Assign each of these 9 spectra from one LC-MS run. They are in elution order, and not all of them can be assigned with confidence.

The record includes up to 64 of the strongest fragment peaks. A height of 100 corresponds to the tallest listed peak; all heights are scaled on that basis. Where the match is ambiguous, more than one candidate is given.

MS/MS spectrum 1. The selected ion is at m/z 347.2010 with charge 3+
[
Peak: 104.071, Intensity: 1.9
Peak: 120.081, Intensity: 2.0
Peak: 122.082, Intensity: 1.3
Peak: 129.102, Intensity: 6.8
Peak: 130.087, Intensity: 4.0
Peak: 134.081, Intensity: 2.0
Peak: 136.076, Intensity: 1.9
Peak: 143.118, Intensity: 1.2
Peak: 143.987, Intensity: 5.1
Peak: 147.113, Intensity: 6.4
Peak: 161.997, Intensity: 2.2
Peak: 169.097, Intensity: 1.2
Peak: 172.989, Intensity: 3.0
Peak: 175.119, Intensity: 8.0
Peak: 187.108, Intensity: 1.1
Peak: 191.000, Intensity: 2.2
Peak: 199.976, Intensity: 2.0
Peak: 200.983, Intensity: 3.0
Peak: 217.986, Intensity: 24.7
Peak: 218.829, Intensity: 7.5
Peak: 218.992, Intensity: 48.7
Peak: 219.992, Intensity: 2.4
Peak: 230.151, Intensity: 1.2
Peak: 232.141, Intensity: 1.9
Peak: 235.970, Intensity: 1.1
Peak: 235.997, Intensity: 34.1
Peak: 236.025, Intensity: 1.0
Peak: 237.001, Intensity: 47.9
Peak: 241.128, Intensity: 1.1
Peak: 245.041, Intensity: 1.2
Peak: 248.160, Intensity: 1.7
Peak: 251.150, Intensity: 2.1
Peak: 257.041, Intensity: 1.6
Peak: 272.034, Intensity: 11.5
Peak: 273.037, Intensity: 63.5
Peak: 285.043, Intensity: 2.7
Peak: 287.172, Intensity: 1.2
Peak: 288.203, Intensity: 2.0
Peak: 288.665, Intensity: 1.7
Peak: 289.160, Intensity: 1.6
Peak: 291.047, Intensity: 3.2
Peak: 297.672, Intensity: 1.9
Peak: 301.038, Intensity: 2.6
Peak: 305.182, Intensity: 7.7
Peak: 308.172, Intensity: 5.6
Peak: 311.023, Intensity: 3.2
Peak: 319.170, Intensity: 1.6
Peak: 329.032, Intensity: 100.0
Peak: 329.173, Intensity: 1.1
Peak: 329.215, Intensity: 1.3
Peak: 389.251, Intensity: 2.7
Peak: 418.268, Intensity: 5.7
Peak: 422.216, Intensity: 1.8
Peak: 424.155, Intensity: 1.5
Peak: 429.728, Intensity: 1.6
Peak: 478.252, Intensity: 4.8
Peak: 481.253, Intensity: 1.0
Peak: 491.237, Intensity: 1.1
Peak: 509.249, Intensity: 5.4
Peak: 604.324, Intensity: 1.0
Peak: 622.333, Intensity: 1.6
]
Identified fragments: 147.113 -> y1 +K | 248.160 -> y2 +T | 305.182 -> y3 +G | 418.268 -> y4 +I | 308.172 -> b2 +(cam)-LH | 422.216 -> b3 +N | 509.249 -> b4 +S | 622.333 -> b5 +L | 129.102 -> y1-H2O | 130.087 -> y1-NH3 | 230.151 -> y2-H2O | 287.172 -> y3-H2O | 491.237 -> b4-H2O | 604.324 -> b5-H2O | 143.118 -> a1 | 481.253 -> a4
Putative IDs:
1. (cam)-LHNSLIGTK [very low]
2. LH(cam)NSLIGTK [very low]
These differ only in where the modification sits.

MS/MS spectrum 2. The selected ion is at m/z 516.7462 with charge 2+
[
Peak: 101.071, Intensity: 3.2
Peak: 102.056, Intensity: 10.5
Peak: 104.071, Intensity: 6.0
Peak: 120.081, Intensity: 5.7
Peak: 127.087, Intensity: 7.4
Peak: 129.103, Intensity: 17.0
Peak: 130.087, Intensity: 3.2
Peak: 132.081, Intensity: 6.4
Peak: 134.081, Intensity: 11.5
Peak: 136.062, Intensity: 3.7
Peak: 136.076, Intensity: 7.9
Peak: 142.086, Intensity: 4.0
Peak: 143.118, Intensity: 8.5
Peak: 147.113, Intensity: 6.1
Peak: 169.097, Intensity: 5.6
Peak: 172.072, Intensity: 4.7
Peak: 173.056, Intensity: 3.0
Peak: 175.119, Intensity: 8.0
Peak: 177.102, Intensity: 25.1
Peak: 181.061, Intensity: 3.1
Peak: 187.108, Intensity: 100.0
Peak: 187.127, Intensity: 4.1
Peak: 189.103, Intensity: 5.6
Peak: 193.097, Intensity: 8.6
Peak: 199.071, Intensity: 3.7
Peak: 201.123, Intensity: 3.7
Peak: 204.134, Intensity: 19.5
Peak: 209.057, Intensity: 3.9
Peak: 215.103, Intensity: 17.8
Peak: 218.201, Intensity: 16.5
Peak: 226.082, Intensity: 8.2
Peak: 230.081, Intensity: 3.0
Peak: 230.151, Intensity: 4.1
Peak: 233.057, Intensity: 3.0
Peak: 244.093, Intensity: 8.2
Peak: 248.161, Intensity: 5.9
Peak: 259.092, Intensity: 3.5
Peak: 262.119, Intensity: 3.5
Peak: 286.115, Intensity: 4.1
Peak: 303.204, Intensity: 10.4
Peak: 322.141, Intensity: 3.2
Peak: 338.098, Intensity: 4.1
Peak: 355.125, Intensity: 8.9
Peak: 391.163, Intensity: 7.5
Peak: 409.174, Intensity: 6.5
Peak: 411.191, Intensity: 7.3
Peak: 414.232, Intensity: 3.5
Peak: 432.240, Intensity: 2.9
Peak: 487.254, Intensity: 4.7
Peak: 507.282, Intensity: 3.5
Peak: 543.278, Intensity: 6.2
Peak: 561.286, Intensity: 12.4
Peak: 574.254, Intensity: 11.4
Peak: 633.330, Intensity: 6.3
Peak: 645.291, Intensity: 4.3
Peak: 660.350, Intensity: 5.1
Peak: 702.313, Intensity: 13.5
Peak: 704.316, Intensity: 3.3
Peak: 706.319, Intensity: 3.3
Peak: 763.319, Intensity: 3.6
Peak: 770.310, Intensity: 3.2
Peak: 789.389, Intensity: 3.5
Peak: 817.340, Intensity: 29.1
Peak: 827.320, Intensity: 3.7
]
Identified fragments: 147.113 -> y1 +K | 432.240 -> y3 +E(cam)V | 561.286 -> y4 +E | 660.350 -> y5 +V | 789.389 -> y6 +E | 244.093 -> b2 +EN | 129.103 -> y1-H2O | 130.087 -> y1-NH3 | 414.232 -> y3-H2O | 543.278 -> y4-H2O | 226.082 -> b2-H2O | 355.125 -> b3-H2O | 102.056 -> a1
Putative IDs:
1. ENEVEE(cam)VK [very low]

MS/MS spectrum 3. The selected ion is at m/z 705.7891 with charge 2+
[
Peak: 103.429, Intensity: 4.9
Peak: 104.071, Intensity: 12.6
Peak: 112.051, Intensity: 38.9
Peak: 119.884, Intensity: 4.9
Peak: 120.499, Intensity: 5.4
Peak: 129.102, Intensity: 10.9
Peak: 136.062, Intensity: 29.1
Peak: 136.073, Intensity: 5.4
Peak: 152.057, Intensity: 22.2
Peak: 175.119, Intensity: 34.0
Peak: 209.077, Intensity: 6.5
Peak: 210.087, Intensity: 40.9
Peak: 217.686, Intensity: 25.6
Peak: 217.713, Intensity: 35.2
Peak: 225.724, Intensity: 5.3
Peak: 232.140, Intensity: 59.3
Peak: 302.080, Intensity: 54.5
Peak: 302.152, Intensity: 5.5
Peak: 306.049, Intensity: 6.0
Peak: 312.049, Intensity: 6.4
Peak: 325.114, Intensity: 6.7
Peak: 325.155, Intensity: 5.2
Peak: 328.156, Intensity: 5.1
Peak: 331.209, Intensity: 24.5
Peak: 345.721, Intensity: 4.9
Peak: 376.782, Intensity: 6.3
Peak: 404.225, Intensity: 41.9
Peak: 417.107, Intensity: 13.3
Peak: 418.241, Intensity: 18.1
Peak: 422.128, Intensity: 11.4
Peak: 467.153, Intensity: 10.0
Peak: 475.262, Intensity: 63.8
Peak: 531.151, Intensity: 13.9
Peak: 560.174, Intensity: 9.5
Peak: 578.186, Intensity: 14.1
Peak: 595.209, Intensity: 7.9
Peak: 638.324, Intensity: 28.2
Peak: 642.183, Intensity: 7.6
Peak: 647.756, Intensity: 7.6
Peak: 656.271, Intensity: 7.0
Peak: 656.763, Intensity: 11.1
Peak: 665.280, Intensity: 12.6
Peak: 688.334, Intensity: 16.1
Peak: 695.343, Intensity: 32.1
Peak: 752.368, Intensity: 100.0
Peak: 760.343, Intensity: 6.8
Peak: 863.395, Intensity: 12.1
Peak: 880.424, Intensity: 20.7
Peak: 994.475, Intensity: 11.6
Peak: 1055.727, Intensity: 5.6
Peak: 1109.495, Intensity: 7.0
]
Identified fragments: 175.119 -> y1 +R | 232.140 -> y2 +G | 331.209 -> y3 +V | 418.241 -> y4 +S | 475.262 -> y5 +G | 638.324 -> y6 +Y | 695.343 -> y7 +G | 752.368 -> y8 +G | 880.424 -> y9 +Q | 994.475 -> y10 +N | 1109.495 -> y11 +D | 302.080 -> b3 +D(-h2o)GM(ox) | 417.107 -> b4 +D | 531.151 -> b5 +N | 863.395 -> y9-NH3 | 467.153 -> b5-CH4SO | 595.209 -> b6-CH4SO | 642.183 -> b6-NH3 | 136.073 -> imm(Y)
Putative IDs:
1. D(-h2o)GM(ox)DNQGGYGSVGR [fairly high]
Stretches of unproven order: D1-M3

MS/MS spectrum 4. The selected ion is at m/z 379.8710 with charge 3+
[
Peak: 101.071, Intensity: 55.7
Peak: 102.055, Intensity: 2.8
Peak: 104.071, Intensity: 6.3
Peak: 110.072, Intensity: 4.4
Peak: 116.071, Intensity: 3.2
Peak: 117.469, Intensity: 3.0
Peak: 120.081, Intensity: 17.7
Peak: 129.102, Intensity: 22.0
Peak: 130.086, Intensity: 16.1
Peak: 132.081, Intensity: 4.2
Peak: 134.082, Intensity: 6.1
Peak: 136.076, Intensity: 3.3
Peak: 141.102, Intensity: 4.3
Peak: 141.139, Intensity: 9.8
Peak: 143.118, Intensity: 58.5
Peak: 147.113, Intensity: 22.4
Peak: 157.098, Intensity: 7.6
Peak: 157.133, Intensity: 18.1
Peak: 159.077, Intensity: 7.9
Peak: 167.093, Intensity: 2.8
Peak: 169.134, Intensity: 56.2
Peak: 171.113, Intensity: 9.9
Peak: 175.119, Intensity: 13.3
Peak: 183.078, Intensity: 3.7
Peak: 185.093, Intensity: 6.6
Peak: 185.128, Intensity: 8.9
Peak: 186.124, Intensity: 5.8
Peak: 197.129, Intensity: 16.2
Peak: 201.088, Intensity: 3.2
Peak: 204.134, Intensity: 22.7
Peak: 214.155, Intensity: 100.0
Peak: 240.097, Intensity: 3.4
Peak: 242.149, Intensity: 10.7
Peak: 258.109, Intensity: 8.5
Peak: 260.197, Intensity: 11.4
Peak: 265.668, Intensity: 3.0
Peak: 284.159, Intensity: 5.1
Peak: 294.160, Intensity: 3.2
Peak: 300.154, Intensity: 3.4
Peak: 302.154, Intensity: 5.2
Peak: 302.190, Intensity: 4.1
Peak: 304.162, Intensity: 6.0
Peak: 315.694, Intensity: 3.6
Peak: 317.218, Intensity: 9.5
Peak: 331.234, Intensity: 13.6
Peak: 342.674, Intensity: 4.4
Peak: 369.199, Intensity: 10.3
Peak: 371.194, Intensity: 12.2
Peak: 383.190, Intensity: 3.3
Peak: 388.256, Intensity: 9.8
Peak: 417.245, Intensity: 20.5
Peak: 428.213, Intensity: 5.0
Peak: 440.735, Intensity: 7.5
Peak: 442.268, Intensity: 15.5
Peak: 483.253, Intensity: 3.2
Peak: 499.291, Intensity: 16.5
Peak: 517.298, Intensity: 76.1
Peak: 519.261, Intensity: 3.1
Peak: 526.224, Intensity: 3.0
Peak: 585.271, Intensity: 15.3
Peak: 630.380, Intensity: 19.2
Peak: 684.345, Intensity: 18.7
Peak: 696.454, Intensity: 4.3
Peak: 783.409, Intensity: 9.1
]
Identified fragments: 175.119 -> y1 +R | 369.199 -> y2 +H(cam) | 585.271 -> y4 +SE | 684.345 -> y5 +V | 342.674 -> y5++ | 783.409 -> y6 +V | 440.735 -> y7++ +P | 294.160 -> y7+++ | 171.113 -> b2 +GI | 143.118 -> a2 | 102.055 -> imm(E) | 110.072 -> imm(H)
Putative IDs:
1. GISPVVSEH(cam)R [medium]

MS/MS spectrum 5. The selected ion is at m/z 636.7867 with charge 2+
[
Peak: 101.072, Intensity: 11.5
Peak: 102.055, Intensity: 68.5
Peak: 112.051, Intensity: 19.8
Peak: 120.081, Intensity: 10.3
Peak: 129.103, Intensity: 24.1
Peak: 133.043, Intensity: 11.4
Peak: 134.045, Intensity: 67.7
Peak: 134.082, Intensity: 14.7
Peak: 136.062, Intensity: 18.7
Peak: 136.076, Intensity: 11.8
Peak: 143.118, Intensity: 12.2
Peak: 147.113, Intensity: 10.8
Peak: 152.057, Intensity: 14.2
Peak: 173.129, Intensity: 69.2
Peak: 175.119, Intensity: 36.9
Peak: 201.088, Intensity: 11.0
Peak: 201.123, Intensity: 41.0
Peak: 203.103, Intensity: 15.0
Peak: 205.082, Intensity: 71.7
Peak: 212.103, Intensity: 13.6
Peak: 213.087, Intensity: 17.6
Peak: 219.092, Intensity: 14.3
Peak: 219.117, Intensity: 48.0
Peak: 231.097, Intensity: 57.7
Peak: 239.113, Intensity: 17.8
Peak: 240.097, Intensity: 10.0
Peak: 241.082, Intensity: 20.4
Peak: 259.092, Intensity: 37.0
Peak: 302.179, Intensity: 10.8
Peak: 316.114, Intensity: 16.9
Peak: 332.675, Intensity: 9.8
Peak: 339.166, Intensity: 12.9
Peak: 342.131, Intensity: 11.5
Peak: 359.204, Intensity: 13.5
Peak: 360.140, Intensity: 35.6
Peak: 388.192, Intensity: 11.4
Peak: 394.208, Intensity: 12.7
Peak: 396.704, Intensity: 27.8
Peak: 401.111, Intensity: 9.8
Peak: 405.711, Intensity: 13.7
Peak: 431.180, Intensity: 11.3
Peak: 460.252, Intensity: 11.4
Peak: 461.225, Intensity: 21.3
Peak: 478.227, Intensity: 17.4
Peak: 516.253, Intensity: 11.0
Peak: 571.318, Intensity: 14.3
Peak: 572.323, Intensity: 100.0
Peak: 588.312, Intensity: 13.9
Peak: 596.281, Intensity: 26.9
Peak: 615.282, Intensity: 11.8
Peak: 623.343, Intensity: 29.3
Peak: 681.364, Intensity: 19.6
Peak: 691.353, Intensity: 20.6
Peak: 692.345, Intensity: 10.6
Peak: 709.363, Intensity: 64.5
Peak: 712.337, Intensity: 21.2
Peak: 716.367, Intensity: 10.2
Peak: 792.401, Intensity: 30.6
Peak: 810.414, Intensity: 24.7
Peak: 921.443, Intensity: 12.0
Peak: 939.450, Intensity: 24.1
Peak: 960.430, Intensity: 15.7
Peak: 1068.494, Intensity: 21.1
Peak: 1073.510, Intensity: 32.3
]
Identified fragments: 134.045 -> y1 +D | 205.082 -> y2 +A | 239.113 -> b2 +TH | 596.281 -> b6 | 709.363 -> b7 +I | 810.414 -> b8 +T | 405.711 -> b8++ | 939.450 -> b9 +E | 1068.494 -> b10 +E | 316.114 -> y3-H2O | 691.353 -> b7-H2O | 692.345 -> b7-NH3 | 792.401 -> b8-H2O | 396.704 -> b8-H2O++ | 921.443 -> b9-H2O | 461.225 -> b9-H2O++ | 681.364 -> a7 | 342.131 -> int TEE-H2O | 360.140 -> int TEE | 431.180 -> int TEEA | 102.055 -> imm(E)
Putative IDs:
1. THSVNGITEEAD [high]
Termini: one end was not made by the enzyme
Stretches of unproven order: T1-H2, S3-G6

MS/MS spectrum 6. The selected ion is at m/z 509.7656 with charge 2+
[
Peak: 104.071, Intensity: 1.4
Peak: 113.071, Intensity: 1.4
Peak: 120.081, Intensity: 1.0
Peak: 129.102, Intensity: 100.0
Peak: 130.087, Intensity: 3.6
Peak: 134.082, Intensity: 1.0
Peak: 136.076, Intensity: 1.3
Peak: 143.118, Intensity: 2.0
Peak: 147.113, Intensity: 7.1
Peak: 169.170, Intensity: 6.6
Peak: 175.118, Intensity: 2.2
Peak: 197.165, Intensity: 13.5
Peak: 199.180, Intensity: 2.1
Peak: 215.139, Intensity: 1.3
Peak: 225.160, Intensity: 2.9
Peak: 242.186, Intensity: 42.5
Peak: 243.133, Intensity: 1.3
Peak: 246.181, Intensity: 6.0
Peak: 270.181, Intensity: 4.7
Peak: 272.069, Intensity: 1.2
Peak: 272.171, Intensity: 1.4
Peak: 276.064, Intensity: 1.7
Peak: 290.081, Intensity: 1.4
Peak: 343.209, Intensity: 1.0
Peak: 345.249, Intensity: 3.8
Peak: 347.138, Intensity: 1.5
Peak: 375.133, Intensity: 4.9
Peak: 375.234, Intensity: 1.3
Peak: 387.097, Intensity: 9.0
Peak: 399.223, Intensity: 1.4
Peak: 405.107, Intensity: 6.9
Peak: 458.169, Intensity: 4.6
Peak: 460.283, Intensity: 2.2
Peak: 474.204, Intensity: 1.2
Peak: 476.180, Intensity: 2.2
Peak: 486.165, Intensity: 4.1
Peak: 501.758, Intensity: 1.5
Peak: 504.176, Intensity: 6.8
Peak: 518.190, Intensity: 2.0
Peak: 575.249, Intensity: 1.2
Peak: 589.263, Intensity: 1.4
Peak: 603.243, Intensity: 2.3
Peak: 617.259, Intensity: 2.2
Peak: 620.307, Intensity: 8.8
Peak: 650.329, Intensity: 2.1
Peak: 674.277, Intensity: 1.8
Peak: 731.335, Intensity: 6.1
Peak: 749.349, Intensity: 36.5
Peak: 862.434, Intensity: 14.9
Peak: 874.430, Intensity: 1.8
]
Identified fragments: 147.113 -> y1 +K | 246.181 -> y2 +V | 345.249 -> y3 +V | 620.307 -> y5 +C(cam)D | 749.349 -> y6 +E | 862.434 -> y7 +I | 270.181 -> b2 +(cam)-VI | 399.223 -> b3 +E | 674.277 -> b5 +C(cam)D | 130.087 -> y1-NH3 | 731.335 -> y6-H2O | 129.102 -> a1 | 242.186 -> a2 | 215.139 -> int IE-CO | 243.133 -> int IE | 272.069 -> int EC(cam)-H2O | 276.064 -> int C(cam)D | 290.081 -> int EC(cam) | 375.133 -> int C(cam)DV | 387.097 -> int EC(cam)D-H2O | 405.107 -> int EC(cam)D | 474.204 -> int C(cam)DVV | 504.176 -> int EC(cam)DV | 518.190 -> int IEC(cam)D
Putative IDs:
1. (cam)-VIEC(cam)DVVK [fairly high]
Stretches of unproven order: C4-D5

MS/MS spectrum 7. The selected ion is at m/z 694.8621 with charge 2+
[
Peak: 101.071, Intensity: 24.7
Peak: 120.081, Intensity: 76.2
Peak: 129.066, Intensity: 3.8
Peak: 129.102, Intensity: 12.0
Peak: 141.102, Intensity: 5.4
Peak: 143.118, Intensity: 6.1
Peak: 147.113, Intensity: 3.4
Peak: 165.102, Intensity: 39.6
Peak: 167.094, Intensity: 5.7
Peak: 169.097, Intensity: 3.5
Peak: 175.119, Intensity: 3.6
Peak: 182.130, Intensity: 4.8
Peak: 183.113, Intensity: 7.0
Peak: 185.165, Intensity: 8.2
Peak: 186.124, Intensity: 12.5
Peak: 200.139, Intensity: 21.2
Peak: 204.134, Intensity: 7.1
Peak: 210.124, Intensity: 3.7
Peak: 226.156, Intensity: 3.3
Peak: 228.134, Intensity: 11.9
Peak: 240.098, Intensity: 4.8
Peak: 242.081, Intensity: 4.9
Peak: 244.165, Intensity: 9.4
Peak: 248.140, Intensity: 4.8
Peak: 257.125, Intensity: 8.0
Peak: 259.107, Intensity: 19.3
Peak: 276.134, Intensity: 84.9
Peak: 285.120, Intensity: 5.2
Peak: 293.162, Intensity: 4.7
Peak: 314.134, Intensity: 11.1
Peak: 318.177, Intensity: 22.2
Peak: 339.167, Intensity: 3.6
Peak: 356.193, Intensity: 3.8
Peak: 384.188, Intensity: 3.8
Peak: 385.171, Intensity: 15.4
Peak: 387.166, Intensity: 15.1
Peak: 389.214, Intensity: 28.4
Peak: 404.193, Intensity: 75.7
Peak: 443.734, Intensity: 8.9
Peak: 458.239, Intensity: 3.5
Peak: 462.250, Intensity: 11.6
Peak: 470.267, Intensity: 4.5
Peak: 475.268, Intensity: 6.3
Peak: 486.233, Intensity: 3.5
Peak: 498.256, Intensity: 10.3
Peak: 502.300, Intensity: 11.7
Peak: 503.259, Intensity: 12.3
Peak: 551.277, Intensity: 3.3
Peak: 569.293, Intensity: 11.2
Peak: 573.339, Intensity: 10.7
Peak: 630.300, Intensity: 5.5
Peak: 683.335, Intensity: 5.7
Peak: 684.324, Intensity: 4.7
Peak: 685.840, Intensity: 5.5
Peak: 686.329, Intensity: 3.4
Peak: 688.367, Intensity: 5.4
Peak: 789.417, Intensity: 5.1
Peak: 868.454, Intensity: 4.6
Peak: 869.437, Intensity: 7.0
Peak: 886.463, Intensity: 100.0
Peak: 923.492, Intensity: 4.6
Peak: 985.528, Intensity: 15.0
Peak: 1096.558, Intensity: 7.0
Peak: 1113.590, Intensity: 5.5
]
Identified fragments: none made
Putative IDs: not identified

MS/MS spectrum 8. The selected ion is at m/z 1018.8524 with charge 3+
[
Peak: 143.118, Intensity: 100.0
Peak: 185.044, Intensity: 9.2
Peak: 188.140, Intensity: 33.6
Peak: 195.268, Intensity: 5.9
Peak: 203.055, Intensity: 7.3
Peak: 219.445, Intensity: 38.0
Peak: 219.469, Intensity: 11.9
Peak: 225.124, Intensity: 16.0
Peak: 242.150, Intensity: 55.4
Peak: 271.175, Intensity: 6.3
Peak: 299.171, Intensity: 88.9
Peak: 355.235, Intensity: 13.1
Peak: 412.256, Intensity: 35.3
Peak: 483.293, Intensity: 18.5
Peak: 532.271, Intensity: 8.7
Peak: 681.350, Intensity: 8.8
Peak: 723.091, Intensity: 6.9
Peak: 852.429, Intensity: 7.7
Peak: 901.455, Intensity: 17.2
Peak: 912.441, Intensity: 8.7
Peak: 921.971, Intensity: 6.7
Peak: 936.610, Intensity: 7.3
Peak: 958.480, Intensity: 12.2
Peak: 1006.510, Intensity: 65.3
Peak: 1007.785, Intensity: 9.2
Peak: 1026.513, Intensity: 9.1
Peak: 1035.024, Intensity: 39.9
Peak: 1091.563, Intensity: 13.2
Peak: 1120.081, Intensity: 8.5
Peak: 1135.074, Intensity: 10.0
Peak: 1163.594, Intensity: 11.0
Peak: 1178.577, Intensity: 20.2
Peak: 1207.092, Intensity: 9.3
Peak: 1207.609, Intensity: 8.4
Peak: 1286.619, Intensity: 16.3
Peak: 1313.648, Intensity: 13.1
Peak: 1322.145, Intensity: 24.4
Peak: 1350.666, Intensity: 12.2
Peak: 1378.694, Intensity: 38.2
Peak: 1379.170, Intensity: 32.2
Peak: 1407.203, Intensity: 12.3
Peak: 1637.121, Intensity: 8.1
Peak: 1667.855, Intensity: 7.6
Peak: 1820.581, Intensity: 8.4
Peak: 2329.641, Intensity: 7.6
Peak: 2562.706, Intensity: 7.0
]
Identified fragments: 901.455 -> y8 | 1006.510 -> y18++ | 1091.563 -> y20++ +GI | 1135.074 -> y21++ +S | 1178.577 -> y22++ +S | 1286.619 -> y24++ +SE | 1322.145 -> y25++ +A | 1378.694 -> y26++ +I | 299.171 -> b2 +(cam)-IQ | 412.256 -> b3 +I | 483.293 -> b4 +A | 1313.648 -> y25-NH3++ | 681.350 -> b6-H2O | 912.441 -> b9-H2O | 1026.513 -> b10-NH3 | 143.118 -> a1 | 271.175 -> a2 | 242.150 -> int QI
Putative IDs:
1. (cam)-IQIASESSGIPERPC(cam)VLTGTPESIEQAK [very low]

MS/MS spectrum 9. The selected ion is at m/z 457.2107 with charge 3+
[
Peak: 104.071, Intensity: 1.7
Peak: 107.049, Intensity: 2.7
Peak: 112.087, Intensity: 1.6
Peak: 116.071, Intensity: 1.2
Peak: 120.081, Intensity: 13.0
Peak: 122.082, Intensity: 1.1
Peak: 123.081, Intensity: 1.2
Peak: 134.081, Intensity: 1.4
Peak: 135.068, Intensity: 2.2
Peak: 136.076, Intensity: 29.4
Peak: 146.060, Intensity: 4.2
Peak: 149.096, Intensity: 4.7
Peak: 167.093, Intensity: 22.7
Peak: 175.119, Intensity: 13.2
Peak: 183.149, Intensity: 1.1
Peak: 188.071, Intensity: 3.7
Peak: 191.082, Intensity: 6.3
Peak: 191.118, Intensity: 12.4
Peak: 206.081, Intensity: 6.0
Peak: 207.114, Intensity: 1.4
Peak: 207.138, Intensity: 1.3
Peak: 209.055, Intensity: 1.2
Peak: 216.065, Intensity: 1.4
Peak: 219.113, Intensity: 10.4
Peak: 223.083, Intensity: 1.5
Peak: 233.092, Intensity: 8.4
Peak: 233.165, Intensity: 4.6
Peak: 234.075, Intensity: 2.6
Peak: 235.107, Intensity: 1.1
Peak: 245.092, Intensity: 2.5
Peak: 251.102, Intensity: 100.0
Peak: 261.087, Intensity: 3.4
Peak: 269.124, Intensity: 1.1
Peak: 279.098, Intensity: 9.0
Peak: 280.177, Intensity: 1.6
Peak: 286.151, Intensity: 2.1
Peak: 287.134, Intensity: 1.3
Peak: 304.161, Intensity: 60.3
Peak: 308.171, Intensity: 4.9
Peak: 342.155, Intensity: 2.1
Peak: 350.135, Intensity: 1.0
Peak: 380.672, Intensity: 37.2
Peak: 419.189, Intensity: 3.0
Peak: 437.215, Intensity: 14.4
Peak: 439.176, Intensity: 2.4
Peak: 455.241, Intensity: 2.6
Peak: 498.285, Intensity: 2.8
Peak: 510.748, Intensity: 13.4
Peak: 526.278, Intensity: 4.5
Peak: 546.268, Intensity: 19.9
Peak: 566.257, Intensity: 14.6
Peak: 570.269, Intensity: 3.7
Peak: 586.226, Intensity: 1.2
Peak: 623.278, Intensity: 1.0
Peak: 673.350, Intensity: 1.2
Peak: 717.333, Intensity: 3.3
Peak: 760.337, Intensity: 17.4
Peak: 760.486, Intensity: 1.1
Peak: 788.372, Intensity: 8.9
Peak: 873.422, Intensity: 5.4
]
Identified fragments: 175.119 -> y1 +R | 304.161 -> y2 +E | 419.189 -> y3 +D | 566.257 -> y4 +F | 760.337 -> y5 +H(cam) | 380.672 -> y5++ | 873.422 -> y6 +I | 437.215 -> y6++ | 510.748 -> y7++ +F | 546.268 -> y8++ +A | 279.098 -> b2 +DY | 350.135 -> b3 +A | 286.151 -> y2-H2O | 287.134 -> y2-NH3 | 261.087 -> b2-H2O | 251.102 -> a2 | 191.118 -> int AF-CO | 207.114 -> int YA-CO | 219.113 -> int AF | 235.107 -> int YA | 280.177 -> int IH(cam)-CO | 308.171 -> int IH(cam) | 342.155 -> int H(cam)F | 455.241 -> int FIH(cam) | 526.278 -> int AFIH(cam) | 570.269 -> int IH(cam)FD | 586.226 -> int H(cam)FDE | 112.087 -> imm(R-NH3) | 120.081 -> imm(F) | 136.076 -> imm(Y)
Putative IDs:
1. DYAFIH(cam)FDER [medium]

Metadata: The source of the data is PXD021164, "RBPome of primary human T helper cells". Biological source: Homo sapiens. The study maps RNA-binding proteins (the RBPome) of primary T helper cells by UV crosslinking followed by oligo-dT RNA interactome capture and orthogonal organic phase separation. This human RNA interactome capture subset compares UV-crosslinked with non-crosslinked CD4+ T cell blasts cultured under TH0 conditions from separate donors, plus one induced regulatory T cell sample. Sample conditions: material: CD4+ T helper cells (TH0 culture); treatment: UV crosslinking; extract: oligo-dT RNA interactome capture eluate, RNase treated. Protease for the digest: trypsin. Instrument: Q Exactive HF; fragmentation: HCD.